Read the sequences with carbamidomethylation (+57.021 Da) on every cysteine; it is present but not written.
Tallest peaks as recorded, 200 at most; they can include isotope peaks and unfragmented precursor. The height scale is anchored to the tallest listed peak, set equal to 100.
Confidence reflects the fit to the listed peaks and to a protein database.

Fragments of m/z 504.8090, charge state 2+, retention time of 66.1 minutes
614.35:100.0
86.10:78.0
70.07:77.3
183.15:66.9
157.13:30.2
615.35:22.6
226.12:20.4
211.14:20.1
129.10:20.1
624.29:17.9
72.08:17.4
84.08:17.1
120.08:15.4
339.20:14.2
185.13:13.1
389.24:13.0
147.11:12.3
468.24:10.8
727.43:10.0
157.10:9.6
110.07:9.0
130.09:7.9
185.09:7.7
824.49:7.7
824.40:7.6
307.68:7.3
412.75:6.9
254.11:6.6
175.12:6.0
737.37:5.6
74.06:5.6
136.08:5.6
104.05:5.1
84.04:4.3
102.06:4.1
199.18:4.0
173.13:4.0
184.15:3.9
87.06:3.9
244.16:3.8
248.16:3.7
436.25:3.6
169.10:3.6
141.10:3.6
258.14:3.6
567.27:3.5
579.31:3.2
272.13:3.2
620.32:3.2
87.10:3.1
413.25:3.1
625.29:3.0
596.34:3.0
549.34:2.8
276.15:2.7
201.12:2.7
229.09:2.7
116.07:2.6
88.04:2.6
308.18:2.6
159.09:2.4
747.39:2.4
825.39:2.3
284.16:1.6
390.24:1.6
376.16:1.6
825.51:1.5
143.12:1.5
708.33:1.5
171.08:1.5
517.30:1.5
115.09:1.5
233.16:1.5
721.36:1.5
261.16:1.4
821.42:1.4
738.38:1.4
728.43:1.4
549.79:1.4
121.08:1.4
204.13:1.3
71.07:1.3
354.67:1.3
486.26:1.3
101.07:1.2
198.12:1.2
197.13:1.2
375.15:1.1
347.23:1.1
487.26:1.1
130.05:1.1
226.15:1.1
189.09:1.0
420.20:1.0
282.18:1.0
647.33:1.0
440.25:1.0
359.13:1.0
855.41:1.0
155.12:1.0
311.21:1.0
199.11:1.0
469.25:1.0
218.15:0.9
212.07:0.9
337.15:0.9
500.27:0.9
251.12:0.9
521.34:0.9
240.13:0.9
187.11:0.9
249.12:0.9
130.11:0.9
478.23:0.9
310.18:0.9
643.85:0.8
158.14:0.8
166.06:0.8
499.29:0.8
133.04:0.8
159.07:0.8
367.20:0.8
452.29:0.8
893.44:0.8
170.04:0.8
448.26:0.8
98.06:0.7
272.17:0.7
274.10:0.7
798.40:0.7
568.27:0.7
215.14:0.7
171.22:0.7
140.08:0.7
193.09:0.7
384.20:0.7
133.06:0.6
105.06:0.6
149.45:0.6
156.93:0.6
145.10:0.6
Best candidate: LAPLPQIEK
Match probability: 0.99
Monoisotopic mass: 1007.6015 Da
Precursor mass error: +1.9 ppm
Precursor neutral mass: 1007.603 Da
Order not shown by the fragments: none
Fragment ions: 70.07 [immonium P], 71.07 [immonium P iso1], 84.04 [immonium E-H2O], 84.08 [immonium K-NH3], 86.10 [immonium L/I], 87.10 [immonium L/I iso1], 101.07 [immonium Q], 102.06 [immonium E], 129.10 [y(1)-H2O], 130.09 [y(1)-NH3], 130.11 [y(1)-H2O iso1], 141.10 [internal-AP-CO], 147.11 [y(1)], 157.13 [a(2)], 158.14 [a(2) iso1], 169.10 [internal-AP], 183.15 [internal-PL-CO], 184.15 [internal-PL-CO iso1], 185.13 [b(2)], 198.12 [internal-PQ-CO], 211.14 [internal-PL], 226.12 [internal-PQ], 258.14 [y(2)-H2O], 276.15 [y(2)], 282.18 [b(3)], 307.68 [y(5)++], 308.18 [y(5)++ iso1], 339.20 [internal-LPQ], 389.24 [y(3)], 390.24 [y(3) iso1], 412.75 [y(7)++], 413.25 [y(7)++ iso1], 436.25 [internal-PLPQ], 448.26 [y(8)++], 468.24 [internal-PQIE], 469.25 [internal-PQIE iso1], 499.29 [y(4)-H2O], 500.27 [y(4)-NH3], 517.30 [y(4)], 549.34 [internal-PLPQI], 596.34 [y(5)-H2O], 614.35 [y(5)], 615.35 [y(5) iso1], 727.43 [y(6)], 728.43 [y(6) iso1], 824.49 [y(7)]

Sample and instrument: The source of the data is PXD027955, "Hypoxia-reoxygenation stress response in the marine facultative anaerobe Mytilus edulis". Sample source (organism): Mytilus edulis. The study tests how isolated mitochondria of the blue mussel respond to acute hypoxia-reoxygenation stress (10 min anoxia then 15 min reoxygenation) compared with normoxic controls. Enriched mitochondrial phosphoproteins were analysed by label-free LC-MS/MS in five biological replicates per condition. Sample conditions: material: digestive gland mitochondria; extract: phosphoprotein enrichment; treatment: hypoxia-reoxygenation (10 min anoxia, 15 min reoxygenation). Protein digestion was performed with trypsin. The data come from Q Exactive.